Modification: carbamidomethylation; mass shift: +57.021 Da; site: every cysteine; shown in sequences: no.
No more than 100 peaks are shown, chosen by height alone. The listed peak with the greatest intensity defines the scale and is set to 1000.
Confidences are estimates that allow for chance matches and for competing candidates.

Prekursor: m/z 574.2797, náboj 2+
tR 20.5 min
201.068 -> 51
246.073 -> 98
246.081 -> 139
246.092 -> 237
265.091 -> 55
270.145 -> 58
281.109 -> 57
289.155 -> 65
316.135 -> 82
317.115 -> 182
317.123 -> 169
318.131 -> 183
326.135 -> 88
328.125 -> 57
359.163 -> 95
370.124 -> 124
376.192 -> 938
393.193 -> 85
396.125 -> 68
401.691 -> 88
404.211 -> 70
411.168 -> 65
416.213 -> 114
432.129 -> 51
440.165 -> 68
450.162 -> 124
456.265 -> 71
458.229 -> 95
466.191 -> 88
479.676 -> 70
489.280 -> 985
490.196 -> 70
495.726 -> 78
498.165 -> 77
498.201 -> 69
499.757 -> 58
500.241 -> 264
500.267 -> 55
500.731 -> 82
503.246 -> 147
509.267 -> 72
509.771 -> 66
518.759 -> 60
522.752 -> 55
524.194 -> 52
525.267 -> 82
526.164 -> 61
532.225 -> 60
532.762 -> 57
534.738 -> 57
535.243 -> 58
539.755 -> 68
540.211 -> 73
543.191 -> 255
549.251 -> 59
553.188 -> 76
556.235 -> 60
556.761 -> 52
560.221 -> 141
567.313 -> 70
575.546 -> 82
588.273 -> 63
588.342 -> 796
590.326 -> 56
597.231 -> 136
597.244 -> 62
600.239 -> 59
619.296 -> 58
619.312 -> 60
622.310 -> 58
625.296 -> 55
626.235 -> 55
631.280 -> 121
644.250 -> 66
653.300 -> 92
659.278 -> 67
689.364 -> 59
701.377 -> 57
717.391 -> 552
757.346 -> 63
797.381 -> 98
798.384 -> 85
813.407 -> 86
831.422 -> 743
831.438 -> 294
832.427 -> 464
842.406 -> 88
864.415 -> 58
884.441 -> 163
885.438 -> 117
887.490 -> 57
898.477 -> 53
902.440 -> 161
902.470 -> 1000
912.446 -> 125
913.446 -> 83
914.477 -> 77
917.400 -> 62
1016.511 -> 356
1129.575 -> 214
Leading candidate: MNANEVISNR
Confidence: 0.99
Molecular formula: C45H78N16O17S
Precursor mass error: -0.3 ppm
Explained intensity: 47%
Bonds covered: 7 of 9
Measured neutral mass: 1146.545 Da
Order taken from the database: S8-R10
Fragment matches: 246.09 (b2), 317.12 (b3), 359.16 (y3-NH3), 376.19 (y3), 416.21 (y7^2), 489.28 (y4), 499.76 (y9-H2O^2), 500.24 (y9-NH3^2), 543.19 (b5-NH3), 560.22 (b5), 588.34 (y5), 659.28 (b6), 717.39 (y6), 813.41 (y7-H2O), 831.44 (y7), 884.44 (y8-H2O), 885.44 (y8-H2O iso1), 902.47 (y8), 1016.51 (y9)

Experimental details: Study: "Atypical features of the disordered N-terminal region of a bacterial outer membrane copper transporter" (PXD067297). Species sampled: Caulobacter vibrioides NA1000. Sample conditions: strain: NA1000; medium: PYE. Digest: trypsin. The mass spectrometer was timsTOF Pro.